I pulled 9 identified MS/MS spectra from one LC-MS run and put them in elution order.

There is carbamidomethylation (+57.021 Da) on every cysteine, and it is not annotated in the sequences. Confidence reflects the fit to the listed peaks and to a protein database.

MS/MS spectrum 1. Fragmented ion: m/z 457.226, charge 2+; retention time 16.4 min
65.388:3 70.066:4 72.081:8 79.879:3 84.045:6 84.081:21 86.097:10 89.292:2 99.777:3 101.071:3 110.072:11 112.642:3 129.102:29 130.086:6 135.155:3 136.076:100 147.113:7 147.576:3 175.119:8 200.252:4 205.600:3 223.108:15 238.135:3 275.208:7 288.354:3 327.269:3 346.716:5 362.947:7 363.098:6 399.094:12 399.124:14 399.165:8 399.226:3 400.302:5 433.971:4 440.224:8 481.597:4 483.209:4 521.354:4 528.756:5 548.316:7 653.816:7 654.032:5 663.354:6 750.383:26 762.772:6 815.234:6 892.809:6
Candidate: YSDCIKK, high, 99%
Matched intensity: 55% | Protein: Putative DNAj (Hsp40) homolog, subfamily C, member (G4V985) | Measured neutral mass: 912.437 Da
Ions assigned:
  84.08 Imm-K-NH3
  86.10 Imm-L/I
  129.10 y1-H2O
  130.09 y1-NH3
  136.08 Imm-Y
  147.11 y1
  223.11 a2
  275.21 y2
  363.10 internal SDC
  663.35 y5
  750.38 y6

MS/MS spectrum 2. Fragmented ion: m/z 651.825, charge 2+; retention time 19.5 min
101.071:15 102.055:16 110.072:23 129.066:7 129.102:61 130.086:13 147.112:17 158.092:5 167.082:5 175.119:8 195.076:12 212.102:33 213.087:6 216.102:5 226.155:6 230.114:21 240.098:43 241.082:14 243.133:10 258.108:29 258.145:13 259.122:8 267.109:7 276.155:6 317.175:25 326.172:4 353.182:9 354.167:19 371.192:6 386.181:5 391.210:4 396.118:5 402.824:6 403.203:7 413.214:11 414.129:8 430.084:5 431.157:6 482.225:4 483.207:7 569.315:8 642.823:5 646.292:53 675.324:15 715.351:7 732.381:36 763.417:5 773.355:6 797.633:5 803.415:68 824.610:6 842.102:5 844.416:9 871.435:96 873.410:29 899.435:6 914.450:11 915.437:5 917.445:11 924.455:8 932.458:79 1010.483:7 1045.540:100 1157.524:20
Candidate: QELEAYRHEK, high, 99%
Matched intensity: 62% | Measured neutral mass: 1301.635 Da
Ions assigned:
  101.07 a1
  102.06 Imm-E
  110.07 Imm-H
  129.10 y1-H2O
  130.09 y1-NH3
  147.11 y1
  230.11 a2
  240.10 b2-H2O
  241.08 b2-NH3
  243.13 internal EL
  258.11 b2
  258.15 y2-H2O
  267.11 internal HE
  276.16 y2
  353.18 b3-H2O
  354.17 b3-NH3
  371.19 b3
  391.21 internal AYR
  413.21 y3
  482.23 b4-H2O
  483.21 b4-NH3
  569.32 y4
  642.82 precursor-H2O²⁺
  715.35 y5-NH3
  732.38 y5
  803.42 y6
  873.41 b7-NH3
  914.45 y7-H2O
  915.44 y7-NH3
  932.46 y7
  1045.54 y8
Probably mixed in: WEDPKNENGGR, charge 2, m/z 651.30; its peaks: y1 175.12, y4 403.20, b3 431.16, y6 646.29, y8 871.44

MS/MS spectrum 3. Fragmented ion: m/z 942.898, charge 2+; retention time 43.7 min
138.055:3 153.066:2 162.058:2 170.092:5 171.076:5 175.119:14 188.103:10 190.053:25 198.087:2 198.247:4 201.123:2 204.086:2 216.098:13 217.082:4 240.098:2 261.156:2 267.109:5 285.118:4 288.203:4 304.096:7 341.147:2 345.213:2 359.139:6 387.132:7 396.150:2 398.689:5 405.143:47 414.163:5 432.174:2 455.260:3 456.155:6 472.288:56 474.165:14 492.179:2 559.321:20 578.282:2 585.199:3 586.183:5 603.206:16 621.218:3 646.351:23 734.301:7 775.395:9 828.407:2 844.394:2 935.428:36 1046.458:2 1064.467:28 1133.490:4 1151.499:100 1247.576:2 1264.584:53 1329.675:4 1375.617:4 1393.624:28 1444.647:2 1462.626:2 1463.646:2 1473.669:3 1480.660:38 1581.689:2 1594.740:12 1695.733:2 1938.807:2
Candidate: (ac)-M(ox)NTSELSECESSPSIR, high, 99%
Matched intensity: 85% | Protein: Putative cytosolic purine 5-nucleotidase (A0A3Q0KP95) | Measured neutral mass: 1883.781 Da
Ions assigned:
  162.06 a1
  175.12 y1
  188.10 internal NT-CO
  190.05 b1
  198.09 internal NT-H2O
  201.12 internal LS
  216.10 internal NT
  217.08 internal SE
  240.10 b2-CH4SO
  288.20 y2
  304.10 b2
  341.15 b3-CH4SO
  387.13 b3-H2O
  405.14 b3
  432.17 internal NTSE
  455.26 y4-NH3
  472.29 y4
  474.17 b4-H2O
  492.18 b4
  559.32 y5
  603.21 b5-H2O
  621.22 b5
  646.35 y6
  734.30 b6
  775.40 y7
  935.43 y8
  1046.46 y9-H2O
  1064.47 y9
  1133.49 y10-H2O
  1151.50 y10
  1264.58 y11
  1375.62 y12-H2O
  1393.62 y12
  1480.66 y13

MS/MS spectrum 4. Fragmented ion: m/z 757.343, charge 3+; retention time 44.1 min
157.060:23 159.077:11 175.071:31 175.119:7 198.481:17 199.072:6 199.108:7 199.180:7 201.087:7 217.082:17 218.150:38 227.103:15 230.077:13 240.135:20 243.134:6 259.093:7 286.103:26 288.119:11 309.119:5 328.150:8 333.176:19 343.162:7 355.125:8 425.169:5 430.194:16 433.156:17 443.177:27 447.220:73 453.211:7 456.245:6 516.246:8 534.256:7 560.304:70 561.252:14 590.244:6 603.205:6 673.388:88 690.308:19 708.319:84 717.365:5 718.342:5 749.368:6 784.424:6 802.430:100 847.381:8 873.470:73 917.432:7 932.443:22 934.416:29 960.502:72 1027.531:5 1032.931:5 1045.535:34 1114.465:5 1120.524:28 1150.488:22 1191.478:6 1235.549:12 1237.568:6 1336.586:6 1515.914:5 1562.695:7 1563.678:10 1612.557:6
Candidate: SSEEKFPETDCSAELINDAK, high, 99%
Matched intensity: 82% | Measured neutral mass: 2269.007 Da
Ions assigned:
  157.06 b2-H2O
  159.08 internal SA
  175.07 b2
  199.07 internal SE-H2O
  199.11 internal PE-CO
  201.09 internal AE
  217.08 internal SE
  218.15 y2
  227.10 internal PE
  230.08 internal ND
  243.13 internal EL
  259.09 internal EE
  286.10 b3-H2O
  288.12 internal SAE
  328.15 internal PET
  333.18 y3
  343.16 internal IND
  430.19 y4-NH3
  433.16 b4
  443.18 internal PETD
  447.22 y4
  456.25 internal LIND
  534.26 internal EEKF
  560.30 y5
  561.25 b5
  603.21 internal PETDC
  673.39 y6
  690.31 b6-H2O
  708.32 b6
  784.42 y7-H2O
  802.43 y7
  873.47 y8
  934.42 b8
  960.50 y9
  1120.52 y10
  1150.49 b10
  1235.55 y11
  1562.70 y14

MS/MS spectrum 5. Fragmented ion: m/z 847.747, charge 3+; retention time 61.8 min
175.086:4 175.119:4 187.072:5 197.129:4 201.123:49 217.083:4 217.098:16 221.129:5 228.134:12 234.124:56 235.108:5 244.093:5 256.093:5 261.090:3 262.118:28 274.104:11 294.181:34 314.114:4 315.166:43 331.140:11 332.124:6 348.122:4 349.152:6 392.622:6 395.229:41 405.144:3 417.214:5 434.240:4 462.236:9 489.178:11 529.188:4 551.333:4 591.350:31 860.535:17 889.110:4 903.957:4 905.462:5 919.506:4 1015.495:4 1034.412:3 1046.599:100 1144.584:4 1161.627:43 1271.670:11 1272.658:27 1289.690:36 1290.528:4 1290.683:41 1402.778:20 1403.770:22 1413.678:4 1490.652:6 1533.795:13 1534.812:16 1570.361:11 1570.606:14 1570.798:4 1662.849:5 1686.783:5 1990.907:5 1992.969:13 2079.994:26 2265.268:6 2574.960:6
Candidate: SLNFSGEGSEMIQDGERLPVTFK, high, 99%
Matched intensity: 82% | Protein: Beta'-coat protein (A0A3Q0KCM5) | Measured neutral mass: 2540.219 Da
Ions assigned:
  187.07 internal GE
  197.13 internal PV
  201.12 b2
  217.08 internal SE
  217.10 internal FS-H2O
  228.13 internal LN
  234.12 internal NF-CO
  235.11 internal FS
  244.09 internal QD
  256.09 internal SGE-H2O
  261.09 internal EM
  262.12 internal NF
  274.10 internal SGE
  294.18 y2
  315.17 b3
  331.14 internal NFS-H2O
  348.12 internal SEM
  349.15 internal NFS
  395.23 y3
  405.14 internal GSEM
  434.24 a4
  462.24 b4
  591.35 y5
  860.54 y7
  903.96 y16²⁺
  1046.60 y9
  1161.63 y10
  1271.67 y11-H2O
  1272.66 y11-NH3
  1289.69 y11
  1290.68 y11 M+1
  1402.78 y12
  1403.77 y12 M+1
  1662.85 y14
  1992.97 y18
  2079.99 y19

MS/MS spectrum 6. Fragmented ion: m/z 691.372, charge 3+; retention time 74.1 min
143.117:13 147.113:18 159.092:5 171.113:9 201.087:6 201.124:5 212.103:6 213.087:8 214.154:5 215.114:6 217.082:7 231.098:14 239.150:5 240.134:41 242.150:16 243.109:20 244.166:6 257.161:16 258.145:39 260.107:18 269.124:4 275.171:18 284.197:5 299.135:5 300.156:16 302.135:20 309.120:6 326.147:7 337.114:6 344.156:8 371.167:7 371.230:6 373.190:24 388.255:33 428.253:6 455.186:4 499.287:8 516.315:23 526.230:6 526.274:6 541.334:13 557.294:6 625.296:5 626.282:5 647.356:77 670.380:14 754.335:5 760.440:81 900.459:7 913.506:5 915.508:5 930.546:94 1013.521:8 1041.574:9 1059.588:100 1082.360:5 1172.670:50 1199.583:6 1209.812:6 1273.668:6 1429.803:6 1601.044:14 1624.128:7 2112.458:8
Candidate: GGQTEAVEKIEGIIMQLQK, high, 99%
Matched intensity: 81% | Protein: Spectrin alpha chain (A0A5K4F8H0) | Measured neutral mass: 2071.094 Da
Ions assigned:
  143.12 internal AV-CO
  147.11 y1
  171.11 internal AV
  201.09 internal EA
  213.09 internal TE-H2O
  214.15 internal QL-CO
  215.11 a3
  231.10 internal TE
  242.15 internal QL
  243.11 b3
  257.16 y2-H2O
  258.15 y2-NH3
  260.11 internal MQ
  275.17 y2
  284.20 internal GII
  300.16 internal EAV
  302.14 internal TEA
  326.15 b4-H2O
  344.16 b4
  371.23 y3-NH3
  373.19 internal IMQ
  388.26 y3
  428.25 internal AVEK
  455.19 b5-H2O
  499.29 y4-NH3
  516.32 y4
  526.23 b6-H2O
  625.30 b7-H2O
  626.28 b7-NH3
  647.36 y5
  754.34 b8-H2O
  760.44 y6
  913.51 y8-NH3
  915.51 y16²⁺
  930.55 y8
  1013.52 b10
  1041.57 y9-H2O
  1059.59 y9
  1172.67 y10
  1199.58 b12
  1429.80 y12

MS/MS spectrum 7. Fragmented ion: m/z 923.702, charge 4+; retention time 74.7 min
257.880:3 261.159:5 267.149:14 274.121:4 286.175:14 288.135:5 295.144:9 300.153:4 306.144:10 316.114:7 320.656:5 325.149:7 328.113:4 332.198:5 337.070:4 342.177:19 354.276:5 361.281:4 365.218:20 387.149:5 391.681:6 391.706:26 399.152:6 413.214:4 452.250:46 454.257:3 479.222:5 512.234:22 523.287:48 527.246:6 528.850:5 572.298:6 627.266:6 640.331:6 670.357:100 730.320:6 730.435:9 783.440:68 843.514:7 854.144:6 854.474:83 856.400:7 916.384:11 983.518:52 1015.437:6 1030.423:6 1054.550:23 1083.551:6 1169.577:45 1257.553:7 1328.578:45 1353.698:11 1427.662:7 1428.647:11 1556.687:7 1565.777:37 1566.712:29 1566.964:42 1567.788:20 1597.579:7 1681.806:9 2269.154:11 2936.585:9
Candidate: NLNADYNSHIDAVQNLTKDPDALDAEALFASFAK, fairly high, 90%
Matched intensity: 67% | Protein: Ubiquitin associated protein 2 (A0A5K4F6F3) | Measured neutral mass: 3690.779 Da
Ions assigned:
  261.16 internal LF
  288.14 internal FAS-H2O
  300.15 internal IDA
  306.14 internal FAS
  316.11 internal DAE
  325.15 b3-NH3
  328.11 internal DPD
  332.20 internal ALF
  342.18 b3
  365.22 y3
  387.15 internal DAEA
  399.15 internal DPDA
  413.21 b4
  452.25 y4
  512.23 internal PDALD
  523.29 y5
  670.36 y6
  783.44 y7
  854.47 y8
  983.52 y9
  1054.55 y10
  1169.58 y11
  1257.55 b11
  1328.58 b12
  1353.70 y13
  1427.66 b13
  1565.78 y15

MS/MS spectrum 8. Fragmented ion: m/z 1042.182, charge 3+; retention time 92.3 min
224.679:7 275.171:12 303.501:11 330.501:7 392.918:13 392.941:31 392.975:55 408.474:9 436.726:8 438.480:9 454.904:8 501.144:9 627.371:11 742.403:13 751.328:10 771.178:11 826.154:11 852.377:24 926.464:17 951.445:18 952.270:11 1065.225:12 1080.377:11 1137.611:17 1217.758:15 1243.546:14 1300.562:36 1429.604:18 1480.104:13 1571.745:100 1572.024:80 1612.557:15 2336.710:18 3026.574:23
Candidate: VLITEADPINALQAVM(ox)EGYEVTTMEDGAK, fairly high, 90%
Matched intensity: 25% | Protein: Adenosylhomocysteinase (G4LX03) | Measured neutral mass: 3123.524 Da
Ions assigned:
  275.17 y3
  627.37 b6
  742.40 b7
  751.33 y7
  852.38 y8
  951.45 y9
  1137.61 b11
  1243.55 y11
  1300.56 y12
  1429.60 y13

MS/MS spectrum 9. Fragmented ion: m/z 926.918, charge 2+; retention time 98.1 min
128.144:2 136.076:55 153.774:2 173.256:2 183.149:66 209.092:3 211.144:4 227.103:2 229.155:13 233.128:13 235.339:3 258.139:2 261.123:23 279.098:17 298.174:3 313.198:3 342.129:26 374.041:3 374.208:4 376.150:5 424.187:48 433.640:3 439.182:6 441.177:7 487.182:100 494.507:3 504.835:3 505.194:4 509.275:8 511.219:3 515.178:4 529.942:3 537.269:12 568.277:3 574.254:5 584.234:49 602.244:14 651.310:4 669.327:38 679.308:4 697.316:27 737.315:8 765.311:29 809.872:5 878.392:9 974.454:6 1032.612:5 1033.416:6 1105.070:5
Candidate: (pyro)-QPYDPIYPEDPYYLP, fairly high, 90%
Matched intensity: 67% | Protein: DIF_9 (Q1WMM8) | Measured neutral mass: 1851.821 Da
Ions assigned:
  136.08 Imm-Y
  209.09 b2
  211.14 y2-H2O
  229.16 y2
  342.13 internal PED
  374.21 y3-H2O
  376.15 internal PYD
  424.19 internal PYY
  439.18 internal PEDP
  487.18 b4
  505.19 internal YPED
  537.27 y4-H2O
  584.23 b5
  602.24 internal PEDPY
  669.33 a6
  679.31 b6-H2O
  697.32 b6
  765.31 internal PEDPYY
  878.39 y7-H2O

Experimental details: The sample is from Schistosoma mansoni. The study maps the proteins of the esophagus and gut of adult Schistosoma mansoni to find vaccine candidates targeted by protective immunity. Dissected esophageal fragments and male heads were compared by shotgun proteomics with the posterior third of the male body, used as a reference proteome for relative quantification. Recorded for this sample: material: esophageal fragment; time: adult, 45 days after mouse infection. Protease used: trypsin.